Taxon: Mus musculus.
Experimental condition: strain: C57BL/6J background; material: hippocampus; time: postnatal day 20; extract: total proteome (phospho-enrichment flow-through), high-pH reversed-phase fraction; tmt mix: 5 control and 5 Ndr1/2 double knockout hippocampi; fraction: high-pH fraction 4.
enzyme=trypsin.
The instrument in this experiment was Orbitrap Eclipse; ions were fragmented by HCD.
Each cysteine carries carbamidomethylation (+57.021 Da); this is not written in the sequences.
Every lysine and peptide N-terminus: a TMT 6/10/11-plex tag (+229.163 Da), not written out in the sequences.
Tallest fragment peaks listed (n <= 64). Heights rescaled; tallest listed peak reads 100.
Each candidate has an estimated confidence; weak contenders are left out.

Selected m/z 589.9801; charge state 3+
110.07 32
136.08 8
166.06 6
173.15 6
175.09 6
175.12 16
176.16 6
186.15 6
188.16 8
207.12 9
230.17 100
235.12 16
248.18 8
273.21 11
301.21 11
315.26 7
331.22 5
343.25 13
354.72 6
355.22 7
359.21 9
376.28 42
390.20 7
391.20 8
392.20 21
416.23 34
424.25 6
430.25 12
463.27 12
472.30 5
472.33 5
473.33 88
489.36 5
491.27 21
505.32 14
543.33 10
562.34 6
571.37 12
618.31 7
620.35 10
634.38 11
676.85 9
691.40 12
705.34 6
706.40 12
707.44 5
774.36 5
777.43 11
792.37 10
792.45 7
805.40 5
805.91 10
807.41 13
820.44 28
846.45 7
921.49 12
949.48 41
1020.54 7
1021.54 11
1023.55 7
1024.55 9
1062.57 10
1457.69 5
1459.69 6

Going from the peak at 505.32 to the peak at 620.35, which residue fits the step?
The distance between the peaks is 115.03, which fits the residue mass of aspartate (D), 115.03.

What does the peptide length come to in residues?
It contains 11 residues.

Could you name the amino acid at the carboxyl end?
It is lysine (K).

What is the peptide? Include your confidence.
ADW[Oxidation]SSLSRDEK - 0.90

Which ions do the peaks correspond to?
230.17 is tag ion | 273.21 is a(1) | 301.21 is b(1) | 376.28 is y(1) | 416.23 is b(2) | 505.32 is y(2) | 618.31 is b(3) | 620.35 is y(3) | 676.85 is y(9)++ | 705.34 is b(4) | 774.36 is b(5)-H2O | 792.37 is b(5) | 846.45 is y(5)-NH3

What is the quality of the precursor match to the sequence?
The mass error is -1.1 ppm, as the calculated m/z is 589.9808.